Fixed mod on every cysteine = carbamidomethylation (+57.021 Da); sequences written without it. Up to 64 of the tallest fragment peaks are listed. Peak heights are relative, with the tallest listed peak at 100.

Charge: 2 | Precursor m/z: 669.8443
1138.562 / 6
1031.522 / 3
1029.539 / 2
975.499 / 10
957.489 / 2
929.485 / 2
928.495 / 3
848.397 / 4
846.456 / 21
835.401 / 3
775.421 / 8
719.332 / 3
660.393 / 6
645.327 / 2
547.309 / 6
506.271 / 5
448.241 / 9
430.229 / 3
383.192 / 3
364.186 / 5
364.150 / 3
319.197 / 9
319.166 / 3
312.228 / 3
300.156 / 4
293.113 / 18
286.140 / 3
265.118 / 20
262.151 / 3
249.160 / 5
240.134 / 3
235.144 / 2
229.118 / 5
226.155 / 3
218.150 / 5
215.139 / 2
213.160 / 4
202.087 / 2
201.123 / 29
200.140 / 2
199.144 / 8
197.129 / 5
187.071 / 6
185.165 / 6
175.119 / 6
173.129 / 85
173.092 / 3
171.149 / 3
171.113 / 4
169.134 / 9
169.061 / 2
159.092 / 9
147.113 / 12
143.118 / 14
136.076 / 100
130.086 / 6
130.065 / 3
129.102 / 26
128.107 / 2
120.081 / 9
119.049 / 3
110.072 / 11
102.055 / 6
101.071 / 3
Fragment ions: 102.055 = imm E; 129.102 = y1-H2O; 130.086 = y1-NH3; 136.076 = imm Y; 147.113 = y1; 173.092 = int TA; 173.129 = a2; 185.165 = int LV-CO; 187.071 = int AD; 200.140 = y2-H2O; 201.123 = b2; 213.160 = int LV; 218.150 = y2; 229.118 = int DL; 265.118 = int YE-CO; 293.113 = int YE; 300.156 = int ADL; 319.197 = y3; 364.150 = int YEA; 364.186 = b3; 430.229 = y4-H2O; 448.241 = y4; 547.309 = y5; 660.393 = y6; 775.421 = y7; 846.456 = y8; 957.489 = y9-H2O; 975.499 = y9; 1138.562 = y10
Peptide: SLYEADLVETAK [firm, 99%]
Molecular formula: C59H95N13O22
Calculated mass: 1337.6715 Da
Share of listed intensity explained: 74%
Bonds covered: 10 of 11
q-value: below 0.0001

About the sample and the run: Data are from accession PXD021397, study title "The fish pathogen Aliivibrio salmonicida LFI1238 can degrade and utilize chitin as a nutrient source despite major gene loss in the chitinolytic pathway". The biological material was derived from Aliivibrio salmonicida LFI1238. Sample details: strain: LFI1238; medium: minimal medium with 1% beta-chitin as sole carbon source; time: mid-exponential phase. Digestion of the proteins employed trypsin. MS instrument: Q Exactive | fragmentation: HCD.